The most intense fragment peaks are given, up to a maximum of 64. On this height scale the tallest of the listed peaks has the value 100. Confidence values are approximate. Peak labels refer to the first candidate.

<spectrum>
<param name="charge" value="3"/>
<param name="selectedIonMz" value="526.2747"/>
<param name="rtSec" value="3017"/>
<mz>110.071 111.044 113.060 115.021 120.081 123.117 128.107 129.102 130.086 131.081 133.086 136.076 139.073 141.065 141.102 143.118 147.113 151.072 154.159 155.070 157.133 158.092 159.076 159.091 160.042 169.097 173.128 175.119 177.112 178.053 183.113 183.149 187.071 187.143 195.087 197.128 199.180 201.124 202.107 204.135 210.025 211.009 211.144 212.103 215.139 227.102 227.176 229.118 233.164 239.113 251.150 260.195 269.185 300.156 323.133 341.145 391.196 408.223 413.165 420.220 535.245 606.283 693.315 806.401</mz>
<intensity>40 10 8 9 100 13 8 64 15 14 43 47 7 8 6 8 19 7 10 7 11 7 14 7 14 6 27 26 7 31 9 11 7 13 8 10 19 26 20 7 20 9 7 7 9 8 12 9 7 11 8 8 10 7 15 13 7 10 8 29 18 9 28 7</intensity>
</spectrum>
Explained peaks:
158.09  y1-NH3
173.13  a2
175.12  y1
183.11  b2-H2O
201.12  b2
420.22  y4
535.25  y5
606.28  y6
693.32  y7
806.40  y8
Putative peptide: VTSAIDAILSADSASR (good)
Mods: none
Molecular formula: C65H113N19O26
Precursor mass error: -5.2 ppm
Neutral mass: 1575.802 Da

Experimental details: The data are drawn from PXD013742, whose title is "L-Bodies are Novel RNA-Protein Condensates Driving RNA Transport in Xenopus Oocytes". The sample is from Xenopus laevis. Conditions of this sample: material: oocyte lysate, cross-linked, size-exclusion void-volume fractions; time: stage II oocyte. The peptides result from digestion with trypsin. The measurements were made on Q Exactive.